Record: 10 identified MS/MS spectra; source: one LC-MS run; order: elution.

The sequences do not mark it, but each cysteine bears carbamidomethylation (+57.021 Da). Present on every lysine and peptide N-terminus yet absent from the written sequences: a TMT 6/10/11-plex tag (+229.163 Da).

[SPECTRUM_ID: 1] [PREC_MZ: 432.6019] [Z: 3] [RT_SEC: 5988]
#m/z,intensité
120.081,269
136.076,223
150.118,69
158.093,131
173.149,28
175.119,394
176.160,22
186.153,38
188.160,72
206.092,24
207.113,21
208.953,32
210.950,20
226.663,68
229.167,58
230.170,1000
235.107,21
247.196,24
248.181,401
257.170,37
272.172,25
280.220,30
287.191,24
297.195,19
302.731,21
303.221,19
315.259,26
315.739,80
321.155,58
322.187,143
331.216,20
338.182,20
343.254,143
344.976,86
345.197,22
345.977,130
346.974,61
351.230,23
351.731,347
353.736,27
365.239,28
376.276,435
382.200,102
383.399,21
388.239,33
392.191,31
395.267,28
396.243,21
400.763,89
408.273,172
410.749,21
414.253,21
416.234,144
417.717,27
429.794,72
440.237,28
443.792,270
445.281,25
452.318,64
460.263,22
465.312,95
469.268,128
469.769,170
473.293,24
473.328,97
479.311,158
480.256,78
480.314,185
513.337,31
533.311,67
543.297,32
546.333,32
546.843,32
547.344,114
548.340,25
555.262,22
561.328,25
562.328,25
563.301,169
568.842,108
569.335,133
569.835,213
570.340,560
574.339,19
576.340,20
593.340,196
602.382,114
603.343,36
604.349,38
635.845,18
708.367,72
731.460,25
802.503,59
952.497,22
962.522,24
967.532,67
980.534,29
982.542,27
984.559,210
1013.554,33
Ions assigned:
175.119,y1 +R
338.182,y2 +Y
480.256,y4 +AA
593.340,y5 +I
708.367,y6 +D
351.731,b2(2+) +KD
408.273,b3(2+) +I
443.792,b4(2+) +A
479.311,b5(2+) +A
158.093,y1-NH3
321.155,y2-NH3
392.191,y3-NH3
136.076,Imm-Y
230.170,tag ion
Matches:
1. KDIAAYR via the M+1 peak (prob. 0.99)
Share of listed intensity explained: 33%

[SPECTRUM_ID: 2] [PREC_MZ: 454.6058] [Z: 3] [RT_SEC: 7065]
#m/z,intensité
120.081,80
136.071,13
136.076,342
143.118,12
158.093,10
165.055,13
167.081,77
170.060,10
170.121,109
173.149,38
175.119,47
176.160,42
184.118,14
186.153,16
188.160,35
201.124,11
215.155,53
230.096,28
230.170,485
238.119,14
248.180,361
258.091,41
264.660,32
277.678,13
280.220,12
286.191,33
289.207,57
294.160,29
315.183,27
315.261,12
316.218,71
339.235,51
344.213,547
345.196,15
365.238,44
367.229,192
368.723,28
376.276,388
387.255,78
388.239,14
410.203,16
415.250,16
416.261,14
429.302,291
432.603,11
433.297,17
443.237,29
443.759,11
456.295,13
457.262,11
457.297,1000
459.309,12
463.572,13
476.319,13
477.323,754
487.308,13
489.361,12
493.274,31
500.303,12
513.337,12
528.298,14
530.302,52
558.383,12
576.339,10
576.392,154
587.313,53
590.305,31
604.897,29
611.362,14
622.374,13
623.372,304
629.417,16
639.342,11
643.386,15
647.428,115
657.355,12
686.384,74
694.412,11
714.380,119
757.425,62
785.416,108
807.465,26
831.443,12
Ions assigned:
376.276,y1 +K
477.323,y2 +T
576.392,y3 +V
647.428,y4 +A
807.465,y5 +C
344.213,b1 +N
457.297,b2 +I
714.380,b4 +PC
785.416,b5 +A
459.309,y2-H2O
558.383,y3-H2O
629.417,y4-H2O
443.759,y6-H2O(2+)
316.218,a1
429.302,a2
686.384,a4
757.425,a5
201.124,int. VT
230.096,int. PC-CO
258.091,int. PC
230.170,tag ion
Matches:
1. NIPCAVTK via the M+1 peak (prob. 0.99)
Share of listed intensity explained: 61%

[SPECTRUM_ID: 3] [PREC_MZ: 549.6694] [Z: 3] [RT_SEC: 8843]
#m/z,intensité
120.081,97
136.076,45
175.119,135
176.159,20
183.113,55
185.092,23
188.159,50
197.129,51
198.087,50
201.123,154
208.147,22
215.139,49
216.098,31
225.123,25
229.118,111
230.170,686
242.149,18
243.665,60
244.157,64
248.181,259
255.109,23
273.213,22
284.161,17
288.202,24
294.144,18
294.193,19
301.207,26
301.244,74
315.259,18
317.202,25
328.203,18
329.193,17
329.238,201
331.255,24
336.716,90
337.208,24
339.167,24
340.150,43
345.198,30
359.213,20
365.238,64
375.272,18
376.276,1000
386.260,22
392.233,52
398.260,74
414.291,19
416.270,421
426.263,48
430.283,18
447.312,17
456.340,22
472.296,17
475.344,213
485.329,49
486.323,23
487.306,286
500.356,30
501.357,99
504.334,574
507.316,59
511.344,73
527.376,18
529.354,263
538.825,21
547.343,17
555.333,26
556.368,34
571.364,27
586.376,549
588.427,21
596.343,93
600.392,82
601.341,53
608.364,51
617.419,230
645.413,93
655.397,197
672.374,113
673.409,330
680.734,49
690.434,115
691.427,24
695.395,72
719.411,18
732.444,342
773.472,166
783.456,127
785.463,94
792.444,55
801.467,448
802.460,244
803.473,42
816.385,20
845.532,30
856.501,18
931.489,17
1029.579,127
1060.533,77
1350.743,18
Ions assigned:
376.276,y1 +K
504.334,y2 +Q
617.419,y3 +L
732.444,y4 +D
845.532,y5 +I
329.238,b1 +V
416.270,b2 +S
529.354,b3 +L
586.376,b4 +G
673.409,b5 +S
801.467,b6 +Q
1029.579,b8 +ID
486.323,y2-H2O
244.157,y2-NH3(2+)
600.392,y3-NH3
398.260,b2-H2O
511.344,b3-H2O
655.397,b5-H2O
783.456,b6-H2O
301.244,a1
501.357,a3
645.413,a5
773.472,a6
183.113,int. SL-H2O
198.087,int. SQ-H2O
201.123,int. SL
216.098,int. SQ
229.118,int. ID
242.149,int. QI
230.170,tag ion
Matches:
1. VSLGSQIDLQK via the M+1 peak (prob. 0.99)
Share of listed intensity explained: 65%

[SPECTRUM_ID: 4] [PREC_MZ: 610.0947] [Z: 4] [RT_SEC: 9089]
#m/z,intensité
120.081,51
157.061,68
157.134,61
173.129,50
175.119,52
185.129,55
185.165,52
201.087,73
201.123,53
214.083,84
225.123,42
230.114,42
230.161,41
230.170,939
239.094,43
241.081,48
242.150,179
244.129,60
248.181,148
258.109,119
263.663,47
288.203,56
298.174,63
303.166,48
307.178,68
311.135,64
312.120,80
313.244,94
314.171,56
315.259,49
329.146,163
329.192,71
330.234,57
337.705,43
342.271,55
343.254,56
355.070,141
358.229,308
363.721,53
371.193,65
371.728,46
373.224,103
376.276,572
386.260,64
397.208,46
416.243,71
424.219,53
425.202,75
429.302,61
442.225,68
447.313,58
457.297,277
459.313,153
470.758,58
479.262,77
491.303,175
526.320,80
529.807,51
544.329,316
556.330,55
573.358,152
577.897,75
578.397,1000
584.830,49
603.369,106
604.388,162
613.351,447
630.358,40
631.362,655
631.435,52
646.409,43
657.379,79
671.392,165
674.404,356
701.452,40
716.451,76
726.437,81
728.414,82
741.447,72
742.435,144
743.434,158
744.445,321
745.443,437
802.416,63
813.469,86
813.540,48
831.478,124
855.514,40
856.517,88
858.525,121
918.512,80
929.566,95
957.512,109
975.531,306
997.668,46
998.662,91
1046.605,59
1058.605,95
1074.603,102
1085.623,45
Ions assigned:
376.276,y1 +K
358.229,b1 +Q
457.297,b2 +V
544.329,b3 +S
631.362,b4 +S
744.445,b5 +L
831.478,b6 +S
918.512,b7 +S
975.531,b8 +G
1074.603,b9 +V
459.313,y2-CH4SO
573.358,y3-CH4SO
674.404,y4-CH4SO
745.443,y5-CH4SO
858.525,y6-CH4SO
929.566,y7-CH4SO
1058.605,y8-CH4SO
526.320,b3-H2O
613.351,b4-H2O
726.437,b5-H2O
813.469,b6-H2O
957.512,b8-H2O
330.234,a1
429.302,a2
603.369,a4
716.451,a5
1046.605,a9
244.129,int. SGV
311.135,int. QEA-H2O
314.171,int. EAL
329.146,int. QEA
371.193,int. IQE
230.170,tag ion
Matches:
1. QVSSLSSGVIQEALATNM(ox)K (prob. 0.85)
Precursor mass error: +8.1 ppm | Share of listed intensity explained: 55%

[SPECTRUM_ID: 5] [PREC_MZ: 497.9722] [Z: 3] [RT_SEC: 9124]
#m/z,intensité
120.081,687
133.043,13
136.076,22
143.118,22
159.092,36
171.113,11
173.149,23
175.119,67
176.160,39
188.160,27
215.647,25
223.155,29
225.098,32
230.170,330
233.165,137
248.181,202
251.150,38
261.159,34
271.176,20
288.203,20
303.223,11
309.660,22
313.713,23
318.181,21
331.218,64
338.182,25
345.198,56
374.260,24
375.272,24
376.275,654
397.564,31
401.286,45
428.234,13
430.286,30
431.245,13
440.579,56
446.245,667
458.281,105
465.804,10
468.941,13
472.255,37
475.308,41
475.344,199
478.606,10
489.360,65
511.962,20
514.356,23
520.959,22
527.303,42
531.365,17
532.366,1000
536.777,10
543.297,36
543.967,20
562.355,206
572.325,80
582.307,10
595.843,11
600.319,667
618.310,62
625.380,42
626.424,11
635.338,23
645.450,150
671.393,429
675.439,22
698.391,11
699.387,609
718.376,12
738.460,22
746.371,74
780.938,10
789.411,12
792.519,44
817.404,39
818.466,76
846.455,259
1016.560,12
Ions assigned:
376.275,y1 +K
475.344,y2 +V
532.366,y3 +G
645.450,y4 +I
792.519,y5 +F
331.218,b1 +T
446.245,b2 +D
543.297,b3 +P
600.319,b4 +G
699.387,b5 +V
846.455,b6 +F
1016.560,b8 +IG
514.356,y3-H2O
428.234,b2-H2O
582.307,b4-H2O
303.223,a1
572.325,a4
671.393,a5
818.466,a6
143.118,int. IG-CO
171.113,int. IG
233.165,int. FI-CO
261.159,int. FI
318.181,int. FIG
120.081,Imm-F
230.170,tag ion
Matches:
1. TDPGVFIGVK via the M+1 peak (prob. 0.99)
Share of listed intensity explained: 77%

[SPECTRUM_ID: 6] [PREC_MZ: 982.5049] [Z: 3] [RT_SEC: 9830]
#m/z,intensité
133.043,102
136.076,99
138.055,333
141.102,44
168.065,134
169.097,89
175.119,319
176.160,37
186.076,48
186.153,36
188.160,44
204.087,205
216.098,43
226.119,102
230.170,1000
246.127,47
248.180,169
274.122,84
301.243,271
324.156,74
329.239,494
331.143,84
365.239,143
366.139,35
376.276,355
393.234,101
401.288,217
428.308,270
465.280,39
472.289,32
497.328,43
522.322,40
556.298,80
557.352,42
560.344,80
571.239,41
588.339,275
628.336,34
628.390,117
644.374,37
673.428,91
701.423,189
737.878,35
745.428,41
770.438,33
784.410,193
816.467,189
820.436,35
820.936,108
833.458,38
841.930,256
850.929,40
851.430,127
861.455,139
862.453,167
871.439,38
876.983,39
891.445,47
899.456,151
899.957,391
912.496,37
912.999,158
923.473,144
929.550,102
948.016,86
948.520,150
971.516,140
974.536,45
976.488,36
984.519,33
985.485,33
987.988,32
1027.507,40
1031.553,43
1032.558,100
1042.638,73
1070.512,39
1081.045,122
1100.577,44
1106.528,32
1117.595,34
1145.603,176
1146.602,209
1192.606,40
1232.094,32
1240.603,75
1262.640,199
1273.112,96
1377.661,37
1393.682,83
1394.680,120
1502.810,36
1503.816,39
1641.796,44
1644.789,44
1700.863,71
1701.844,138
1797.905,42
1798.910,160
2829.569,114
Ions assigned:
376.276,y1 +K
737.878,y9(2+)
1700.863,y11 +PE
850.929,y11(2+)
1797.905,y12 +P
899.456,y12(2+)
329.239,b1 +V
428.308,b2 +V
588.339,b3 +C
701.423,b4 +I
861.455,b5 +C
974.536,b6 +L
1031.553,b7 +G
1145.603,b8 +N
841.930,y11-H2O(2+)
301.243,a1
560.344,a3
673.428,a4
833.458,a5
324.156,int. PPE
331.143,int. CLG
133.043,Imm-C(cam)
136.076,Imm-Y
230.170,tag ion
851.430,y11(2+) isotope
862.453,b5 isotope
899.957,y12(2+) isotope
1032.558,b7 isotope
1146.602,b8 isotope
1798.910,y12 isotope
Matches:
1. VVCICLGNPPETFTWEYRDK via the M+3 peak (prob. 0.95)
Share of listed intensity explained: 49%

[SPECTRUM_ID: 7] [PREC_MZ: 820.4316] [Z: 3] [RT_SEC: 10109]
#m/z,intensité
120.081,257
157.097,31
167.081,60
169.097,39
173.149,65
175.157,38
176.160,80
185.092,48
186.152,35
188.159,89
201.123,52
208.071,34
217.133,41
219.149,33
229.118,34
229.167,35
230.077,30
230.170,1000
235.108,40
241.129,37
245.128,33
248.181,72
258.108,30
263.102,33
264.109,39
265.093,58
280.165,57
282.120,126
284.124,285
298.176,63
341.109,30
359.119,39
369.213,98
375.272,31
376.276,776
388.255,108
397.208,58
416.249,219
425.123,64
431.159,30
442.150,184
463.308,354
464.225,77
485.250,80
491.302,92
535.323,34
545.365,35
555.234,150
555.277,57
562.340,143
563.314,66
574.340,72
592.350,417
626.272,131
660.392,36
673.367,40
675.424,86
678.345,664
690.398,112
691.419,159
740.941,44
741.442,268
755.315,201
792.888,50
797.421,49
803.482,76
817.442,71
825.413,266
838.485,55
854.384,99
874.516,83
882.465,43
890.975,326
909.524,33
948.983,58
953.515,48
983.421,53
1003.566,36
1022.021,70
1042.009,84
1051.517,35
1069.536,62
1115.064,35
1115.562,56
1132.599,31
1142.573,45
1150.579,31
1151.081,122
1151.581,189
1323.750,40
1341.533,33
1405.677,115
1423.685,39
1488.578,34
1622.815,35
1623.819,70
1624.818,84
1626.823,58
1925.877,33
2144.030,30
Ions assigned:
376.276,y1 +K
491.302,y2 +D
562.340,y3 +A
690.398,y4 +Q
803.482,y5 +L
874.516,y6 +A
1003.566,y7 +E
1132.599,y8 +E
817.442,y12(2+)
890.975,y13(2+) +F
1022.021,y15(2+) +FD
416.249,b1 +W
563.314,b2 +F
678.345,b3 +D
825.413,b4 +F
1069.536,b6 +PF
792.888,b10(2+)
948.983,b13(2+) +ALQ
1042.009,b15(2+) +AD
673.367,y4-NH3
882.465,y13-NH3(2+)
1051.517,b6-H2O
388.255,a1
535.323,a2
797.421,a4
120.081,Imm-F
230.170,tag ion
Matches:
1. WFDFPFTREEALQADK via the M+1 peak (prob. 0.99)
Share of listed intensity explained: 46%

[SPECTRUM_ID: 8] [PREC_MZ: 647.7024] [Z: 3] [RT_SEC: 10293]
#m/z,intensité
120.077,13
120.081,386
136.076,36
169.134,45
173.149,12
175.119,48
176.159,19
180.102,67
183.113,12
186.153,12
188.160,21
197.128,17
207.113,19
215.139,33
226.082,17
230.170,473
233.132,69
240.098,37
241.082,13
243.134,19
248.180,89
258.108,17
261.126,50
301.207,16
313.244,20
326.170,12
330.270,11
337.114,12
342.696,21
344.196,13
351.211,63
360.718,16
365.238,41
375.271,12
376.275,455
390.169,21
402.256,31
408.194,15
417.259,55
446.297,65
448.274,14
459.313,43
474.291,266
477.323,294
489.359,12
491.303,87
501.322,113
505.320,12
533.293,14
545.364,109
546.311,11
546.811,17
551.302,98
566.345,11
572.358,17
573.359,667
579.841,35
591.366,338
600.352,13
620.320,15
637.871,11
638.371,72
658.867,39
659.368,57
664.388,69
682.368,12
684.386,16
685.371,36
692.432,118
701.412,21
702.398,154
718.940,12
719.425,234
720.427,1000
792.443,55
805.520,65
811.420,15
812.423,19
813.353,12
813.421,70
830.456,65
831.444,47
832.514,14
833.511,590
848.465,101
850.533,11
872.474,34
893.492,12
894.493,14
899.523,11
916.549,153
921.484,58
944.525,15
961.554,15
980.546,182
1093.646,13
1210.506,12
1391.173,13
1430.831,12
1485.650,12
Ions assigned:
376.275,y1 +K
477.323,y2 +T
591.366,y3 +N
719.425,y4 +Q
848.465,y5 +E
961.554,y6 +I
474.291,b2 +PF
573.359,b3 +V
720.427,b4 +F
833.511,b5 +L
980.546,b6 +M(ox)
459.313,y2-H2O
701.412,y4-H2O
702.398,y4-NH3
351.211,y4-H2O(2+)
830.456,y5-H2O
831.444,y5-NH3
944.525,y6-NH3
916.549,b6-CH4SO
446.297,a2
545.364,a3
692.432,a4
805.520,a5
215.139,int. IE-CO
233.132,int. LM(ox)-CO
240.098,int. EQ-H2O
243.134,int. IE
258.108,int. EQ
261.126,int. LM(ox)
390.169,int. M(ox)IE
408.194,int. FLM(ox)
120.081,Imm-F
230.170,tag ion
Matches:
1. PFVFLM(ox)IEQNTK (prob. 0.99)
Precursor mass error: +0.3 ppm | Share of listed intensity explained: 77%

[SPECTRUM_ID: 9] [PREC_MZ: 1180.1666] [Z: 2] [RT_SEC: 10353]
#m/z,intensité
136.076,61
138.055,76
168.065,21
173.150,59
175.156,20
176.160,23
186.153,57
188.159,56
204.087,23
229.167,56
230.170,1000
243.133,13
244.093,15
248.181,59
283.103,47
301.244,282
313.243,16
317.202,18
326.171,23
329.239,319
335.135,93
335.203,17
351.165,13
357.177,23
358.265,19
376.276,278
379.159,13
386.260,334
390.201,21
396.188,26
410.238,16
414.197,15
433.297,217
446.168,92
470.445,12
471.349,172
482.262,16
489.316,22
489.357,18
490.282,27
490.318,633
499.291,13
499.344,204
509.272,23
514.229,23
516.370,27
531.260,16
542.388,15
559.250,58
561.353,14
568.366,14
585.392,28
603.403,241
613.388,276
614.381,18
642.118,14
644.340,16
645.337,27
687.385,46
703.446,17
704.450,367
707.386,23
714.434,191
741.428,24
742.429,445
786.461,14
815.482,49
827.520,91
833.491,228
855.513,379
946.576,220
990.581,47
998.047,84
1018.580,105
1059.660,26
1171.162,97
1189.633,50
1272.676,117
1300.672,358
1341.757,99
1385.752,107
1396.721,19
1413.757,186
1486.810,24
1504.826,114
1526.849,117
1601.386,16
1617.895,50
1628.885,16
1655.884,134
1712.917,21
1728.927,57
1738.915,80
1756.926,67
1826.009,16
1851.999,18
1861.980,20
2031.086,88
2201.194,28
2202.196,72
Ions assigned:
376.276,y1 +K
433.297,y2 +G
490.318,y3 +G
603.403,y4 +I
704.450,y5 +T
833.491,y6 +E
946.576,y7 +L
1059.660,y8 +I
1341.757,y11 +NGQ(-nh3)
1504.826,y12 +Y
1617.895,y13 +L
2031.086,y17
329.239,b1 +V
386.260,b2 +G
499.344,b3 +L
613.388,b4 +N
742.429,b5 +E
855.513,b6 +L
1018.580,b7 +Y
1189.633,b9 +NG
1300.672,b10 +Q(-nh3)
1413.757,b11 +I
1526.849,b12 +L
1655.884,b13 +E
1756.926,b14 +T
585.392,y4-H2O
815.482,y6-H2O
1486.810,y12-H2O
1728.927,y14-H2O
1396.721,b11-NH3
1738.915,b14-H2O
1851.999,b15-H2O
301.244,a1
358.265,a2
471.349,a3
714.434,a5
827.520,a6
990.581,a7
1272.676,a10
1171.162,precursor-H2O(2+)
243.133,int. EL
244.093,int. NE
283.103,int. NGQ(-nh3)
335.135,int. YNG
357.177,int. LNE
396.188,int. NGQ(-nh3)I
414.197,int. GLNE
446.168,int. YNGQ(-nh3)
136.076,Imm-Y
230.170,tag ion
Matches:
1. VGLNELYNGQ(-nh3)ILETIGGK (prob. 0.85)
Precursor mass error: -0.6 ppm | Share of listed intensity explained: 85%

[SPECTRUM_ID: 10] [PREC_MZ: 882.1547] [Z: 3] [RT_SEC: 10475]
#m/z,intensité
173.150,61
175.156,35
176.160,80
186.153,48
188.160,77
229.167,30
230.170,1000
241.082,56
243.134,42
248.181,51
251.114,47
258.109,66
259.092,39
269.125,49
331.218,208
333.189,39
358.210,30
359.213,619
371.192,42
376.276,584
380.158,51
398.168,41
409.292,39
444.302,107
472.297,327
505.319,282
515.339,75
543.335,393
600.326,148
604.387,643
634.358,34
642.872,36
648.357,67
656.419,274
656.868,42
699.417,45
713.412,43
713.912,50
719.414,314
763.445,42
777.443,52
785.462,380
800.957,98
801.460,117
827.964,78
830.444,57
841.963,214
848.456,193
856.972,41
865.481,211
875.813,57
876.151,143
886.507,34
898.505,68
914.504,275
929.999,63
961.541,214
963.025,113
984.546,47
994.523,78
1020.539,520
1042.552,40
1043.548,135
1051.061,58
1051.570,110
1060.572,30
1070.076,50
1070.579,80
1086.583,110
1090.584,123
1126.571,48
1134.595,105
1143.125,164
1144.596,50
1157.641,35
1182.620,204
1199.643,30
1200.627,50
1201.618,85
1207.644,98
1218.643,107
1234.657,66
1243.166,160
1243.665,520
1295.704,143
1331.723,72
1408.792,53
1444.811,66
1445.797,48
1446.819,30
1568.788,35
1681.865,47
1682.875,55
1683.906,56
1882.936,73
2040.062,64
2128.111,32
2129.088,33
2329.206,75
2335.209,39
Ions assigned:
376.276,y1 +K
505.319,y2 +E
604.387,y3 +V
719.414,y4 +D
848.456,y5 +E
961.541,y6 +L
1090.584,y7 +E
1218.643,y8 +Q
1331.723,y9 +I
1444.811,y10 +L
800.957,y11(2+) +R
865.481,y12(2+) +E
929.999,y13(2+) +E
994.523,y14(2+) +E
1051.061,y15(2+) +L
1086.583,y16(2+) +A
1143.125,y17(2+) +L
359.213,b1 +E
472.297,b2 +L
543.335,b3 +A
656.419,b4 +L
785.462,b5 +E
914.504,b6 +E
1043.548,b7 +E
1199.643,b8 +R
600.326,b8(2+)
656.868,b9(2+) +L
713.412,b10(2+) +I
777.443,b11(2+) +Q
841.963,b12(2+) +E
898.505,b13(2+) +L
963.025,b14(2+) +E
2040.062,b15 +D
1020.539,b15(2+)
1070.076,b16(2+) +V
1134.595,b17(2+) +E
830.444,y5-H2O
1200.627,y8-H2O
1201.618,y8-NH3
856.972,y12-NH3(2+)
1042.552,y15-NH3(2+)
1182.620,b8-NH3
1295.704,b9-NH3
648.357,b9-NH3(2+)
1408.792,b10-NH3
331.218,a1
444.302,a2
515.339,a3
886.507,a6
875.813,precursor-H2O(3+)
876.151,precursor-NH3(3+)
241.082,int. EE-H2O
243.134,int. LE
258.109,int. QE
259.092,int. EE
371.192,int. IQE
230.170,tag ion
713.912,b10(2+) isotope
801.460,y11(2+) isotope
1051.570,y15(2+) isotope
1070.579,b16(2+) isotope
Matches:
1. ELALEEERLIQELEDVEK via the M+1 peak (prob. 0.99)
Share of listed intensity explained: 80%

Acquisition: Origin (species): Homo sapiens. Experimental condition: material: lung tissue; clinical group: never-smoker lung adenocarcinoma without EGFR or ALK alteration; extract: tryptic peptides, high-pH reversed-phase fraction, global proteome; fraction: 11. Protease used: trypsin. Spectra from Q Exactive, fragmentation method HCD.